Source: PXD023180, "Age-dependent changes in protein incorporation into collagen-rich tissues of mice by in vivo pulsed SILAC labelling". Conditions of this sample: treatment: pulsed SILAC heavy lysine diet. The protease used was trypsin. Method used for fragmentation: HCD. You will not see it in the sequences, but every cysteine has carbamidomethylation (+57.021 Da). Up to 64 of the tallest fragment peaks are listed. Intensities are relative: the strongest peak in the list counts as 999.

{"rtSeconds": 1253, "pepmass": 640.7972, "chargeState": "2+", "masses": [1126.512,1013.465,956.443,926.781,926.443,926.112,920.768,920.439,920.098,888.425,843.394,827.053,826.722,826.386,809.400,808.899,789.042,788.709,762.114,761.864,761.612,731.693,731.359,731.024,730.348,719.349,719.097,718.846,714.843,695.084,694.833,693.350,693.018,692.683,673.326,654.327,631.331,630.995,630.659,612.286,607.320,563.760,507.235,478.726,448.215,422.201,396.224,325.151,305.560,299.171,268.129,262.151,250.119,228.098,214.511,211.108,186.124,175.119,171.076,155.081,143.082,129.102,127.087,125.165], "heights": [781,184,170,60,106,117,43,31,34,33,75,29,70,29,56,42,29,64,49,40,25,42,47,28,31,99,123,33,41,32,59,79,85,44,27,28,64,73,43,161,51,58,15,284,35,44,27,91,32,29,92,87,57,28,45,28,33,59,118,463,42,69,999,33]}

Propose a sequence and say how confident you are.
GPP[Oxidation]GP[Oxidation]P[Oxidation]GPQGESR
Assignment confidence: 90%
Other possibilities: none

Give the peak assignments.
a2 = 127.09, int(P[Oxidation]G-CO) = 143.08, b2 = 155.08, int(P[Oxidation]G) = 171.08, y1 = 175.12, int(PP[Oxidation]) = 211.11, b3-H2O = 250.12, y2 = 262.15, b3 = 268.13, b4 = 325.15, y8++ = 422.20, y4 = 448.22, y9++ = 478.73, y10++ = 507.24, y11++ = 563.76, y12++ = 612.29, y6 = 673.33, y7 = 730.35, y8 = 843.39, y9 = 956.44, y10 = 1013.47, y11 = 1126.51